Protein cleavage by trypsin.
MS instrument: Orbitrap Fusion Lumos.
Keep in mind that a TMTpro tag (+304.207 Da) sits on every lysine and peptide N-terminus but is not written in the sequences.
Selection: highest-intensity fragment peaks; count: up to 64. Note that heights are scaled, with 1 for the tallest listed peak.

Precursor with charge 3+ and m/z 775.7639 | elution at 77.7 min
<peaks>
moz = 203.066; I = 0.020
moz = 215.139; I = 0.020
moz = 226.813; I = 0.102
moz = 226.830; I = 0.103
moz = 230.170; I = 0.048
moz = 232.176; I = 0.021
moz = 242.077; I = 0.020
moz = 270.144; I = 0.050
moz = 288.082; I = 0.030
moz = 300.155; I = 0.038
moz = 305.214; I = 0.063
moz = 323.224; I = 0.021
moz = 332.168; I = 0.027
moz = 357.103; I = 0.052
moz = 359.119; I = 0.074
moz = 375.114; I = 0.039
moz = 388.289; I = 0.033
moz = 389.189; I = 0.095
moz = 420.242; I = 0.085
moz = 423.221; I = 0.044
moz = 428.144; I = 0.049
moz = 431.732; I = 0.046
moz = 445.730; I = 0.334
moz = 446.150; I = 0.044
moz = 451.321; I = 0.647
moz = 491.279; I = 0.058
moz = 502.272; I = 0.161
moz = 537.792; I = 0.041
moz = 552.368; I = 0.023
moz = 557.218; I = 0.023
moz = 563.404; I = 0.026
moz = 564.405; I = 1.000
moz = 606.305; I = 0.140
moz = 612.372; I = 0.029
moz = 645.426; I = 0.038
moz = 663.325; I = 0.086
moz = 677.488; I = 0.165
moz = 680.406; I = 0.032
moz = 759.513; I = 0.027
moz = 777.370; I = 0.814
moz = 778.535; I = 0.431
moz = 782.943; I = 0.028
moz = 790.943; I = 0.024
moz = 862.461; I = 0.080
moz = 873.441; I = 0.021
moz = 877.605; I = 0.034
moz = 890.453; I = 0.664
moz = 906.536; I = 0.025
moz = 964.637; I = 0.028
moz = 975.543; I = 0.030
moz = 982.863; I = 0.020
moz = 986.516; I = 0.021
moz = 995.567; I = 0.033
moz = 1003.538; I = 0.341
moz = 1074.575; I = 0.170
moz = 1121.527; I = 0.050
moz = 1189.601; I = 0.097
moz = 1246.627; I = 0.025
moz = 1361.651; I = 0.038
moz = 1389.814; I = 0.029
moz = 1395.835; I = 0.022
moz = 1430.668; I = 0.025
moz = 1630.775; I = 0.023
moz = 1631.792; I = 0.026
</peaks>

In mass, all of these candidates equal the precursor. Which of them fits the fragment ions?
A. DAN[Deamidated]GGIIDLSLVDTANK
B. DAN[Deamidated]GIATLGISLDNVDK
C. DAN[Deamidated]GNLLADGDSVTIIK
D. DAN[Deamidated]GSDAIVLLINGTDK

C fits best.

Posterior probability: 99%
Interpreted peaks: 564.405 = y2, 777.370 = b5, 890.453 = b6, 451.321 = y1, 778.535 = y4, 1003.538 = b7, 1074.575 = b8, 677.488 = y3, 606.305 = b3, 1189.601 = b9, 663.325 = b4, 420.242 = b1, 862.461 = a6, 359.119 = int ADGD, 305.214 = cleaved tag, 491.279 = b2, 375.114 = int DGDS, 300.155 = int LAD, 1361.651 = b11, 877.605 = y5, 975.543 = a7, 288.082 = int DGD, 964.637 = y6, 1631.792 = b14-H2O isotope, 1246.627 = b10, 1430.668 = b12-H2O, 1630.775 = b14-H2O, 986.516 = b7-NH3, 215.139 = int TI, 203.066 = int DS